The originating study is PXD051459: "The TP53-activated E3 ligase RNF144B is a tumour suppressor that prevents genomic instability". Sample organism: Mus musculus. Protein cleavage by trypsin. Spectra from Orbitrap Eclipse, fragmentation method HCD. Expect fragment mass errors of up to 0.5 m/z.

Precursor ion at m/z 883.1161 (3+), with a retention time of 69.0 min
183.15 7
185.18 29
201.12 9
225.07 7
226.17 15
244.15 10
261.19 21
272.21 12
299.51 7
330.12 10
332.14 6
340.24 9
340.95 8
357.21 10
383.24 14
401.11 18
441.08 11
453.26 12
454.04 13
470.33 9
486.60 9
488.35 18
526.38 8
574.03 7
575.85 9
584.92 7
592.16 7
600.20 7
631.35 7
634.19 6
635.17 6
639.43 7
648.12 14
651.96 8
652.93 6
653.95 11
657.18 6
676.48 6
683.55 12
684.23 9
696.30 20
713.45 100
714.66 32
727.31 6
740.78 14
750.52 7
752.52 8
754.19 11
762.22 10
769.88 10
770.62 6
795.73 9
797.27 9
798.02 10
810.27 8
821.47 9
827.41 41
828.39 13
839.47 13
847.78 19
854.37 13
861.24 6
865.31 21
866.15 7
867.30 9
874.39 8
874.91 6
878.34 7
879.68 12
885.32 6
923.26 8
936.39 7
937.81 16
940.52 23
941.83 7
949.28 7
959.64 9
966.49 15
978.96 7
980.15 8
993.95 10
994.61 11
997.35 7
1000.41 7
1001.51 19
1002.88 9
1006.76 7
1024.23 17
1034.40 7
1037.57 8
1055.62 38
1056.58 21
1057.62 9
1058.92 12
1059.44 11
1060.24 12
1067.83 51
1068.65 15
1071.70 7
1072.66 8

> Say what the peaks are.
{"261.19": "y(2) +NK", "488.35": "y(4) +NI", "713.45": "y(6) +PQ", "827.41": "y(7) +N", "940.52": "y(8) +L", "1055.62": "y(9) +D", "584.92": "y(10)^2+ +L", "847.78": "y(15)^2+", "1024.23": "y(18)^2+ +ESH", "1067.83": "y(19)^2+ +S", "185.18": "b(2) +AL", "272.21": "b(3) +S", "526.38": "b(10)^2+", "854.37": "b(16)^2+", "470.33": "y(4)-H2O", "1037.57": "y(9)-H2O", "383.24": "b(4)-H2O", "936.39": "b(9)-H2O", "244.15": "y(2)-NH3 or a(3)", "357.21": "y(3)-NH3 or y(6)^2+", "828.39": "y(7) M+1", "1056.58": "y(9) M+1"}

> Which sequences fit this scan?
ALSEISESHPNSNLLDLNPQNINK
Confidence in the match: firm
Competing matches: none close